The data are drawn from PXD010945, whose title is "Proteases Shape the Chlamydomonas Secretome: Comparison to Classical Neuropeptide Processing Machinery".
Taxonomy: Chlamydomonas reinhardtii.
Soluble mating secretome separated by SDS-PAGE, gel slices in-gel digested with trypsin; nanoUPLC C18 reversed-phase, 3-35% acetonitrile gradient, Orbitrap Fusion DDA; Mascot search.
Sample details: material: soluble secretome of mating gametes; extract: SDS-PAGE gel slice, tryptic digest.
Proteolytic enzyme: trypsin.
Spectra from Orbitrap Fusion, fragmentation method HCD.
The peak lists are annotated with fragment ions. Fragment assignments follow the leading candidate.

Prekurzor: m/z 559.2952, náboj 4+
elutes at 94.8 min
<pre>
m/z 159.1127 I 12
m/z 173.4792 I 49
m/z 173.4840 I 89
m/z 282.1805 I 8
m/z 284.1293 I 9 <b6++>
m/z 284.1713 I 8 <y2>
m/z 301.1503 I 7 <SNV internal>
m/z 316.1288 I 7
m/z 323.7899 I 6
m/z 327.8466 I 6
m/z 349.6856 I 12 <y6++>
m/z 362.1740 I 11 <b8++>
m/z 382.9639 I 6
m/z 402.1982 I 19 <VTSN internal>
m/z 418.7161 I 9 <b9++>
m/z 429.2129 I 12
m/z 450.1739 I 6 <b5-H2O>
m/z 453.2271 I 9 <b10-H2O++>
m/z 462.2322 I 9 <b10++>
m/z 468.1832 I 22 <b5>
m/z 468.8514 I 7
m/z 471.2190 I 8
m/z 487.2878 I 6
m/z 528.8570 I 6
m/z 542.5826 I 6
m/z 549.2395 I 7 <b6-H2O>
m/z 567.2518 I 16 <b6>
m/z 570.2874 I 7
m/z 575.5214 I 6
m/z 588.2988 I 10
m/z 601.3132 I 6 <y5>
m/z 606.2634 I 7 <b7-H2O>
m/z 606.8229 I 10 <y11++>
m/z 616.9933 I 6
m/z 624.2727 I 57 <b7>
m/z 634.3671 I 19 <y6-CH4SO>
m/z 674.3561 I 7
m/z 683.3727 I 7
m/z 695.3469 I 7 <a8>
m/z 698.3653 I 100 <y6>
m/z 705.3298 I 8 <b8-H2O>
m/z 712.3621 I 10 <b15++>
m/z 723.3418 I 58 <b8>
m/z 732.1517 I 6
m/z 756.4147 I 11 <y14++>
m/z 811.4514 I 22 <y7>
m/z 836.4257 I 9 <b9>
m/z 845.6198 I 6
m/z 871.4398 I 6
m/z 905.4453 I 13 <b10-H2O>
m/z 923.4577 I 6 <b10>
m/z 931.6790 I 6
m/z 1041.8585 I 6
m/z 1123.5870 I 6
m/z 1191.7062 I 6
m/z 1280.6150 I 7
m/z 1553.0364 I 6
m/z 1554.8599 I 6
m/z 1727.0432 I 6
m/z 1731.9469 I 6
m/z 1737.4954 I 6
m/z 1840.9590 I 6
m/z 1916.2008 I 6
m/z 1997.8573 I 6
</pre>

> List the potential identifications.
HSN(+0.98)GAVGVISVTSNVIPGLM(+15.99)HK
Confidence in the match: 90%
Alternative assignments: -

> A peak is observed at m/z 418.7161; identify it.
Peak m/z 418.7161 -> b9++: the first 9 residues (HSNGAVGVI), charge 2+.

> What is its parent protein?
4-hydroxy-tetrahydrodipicolinate synthase (CHLRE_02g107300v5, A0A2K3E2N0), residues 238 to 259; number of other genes with the same peptide: 1.

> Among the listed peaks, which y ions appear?
y2, y5, y6, y7, y11 and y14.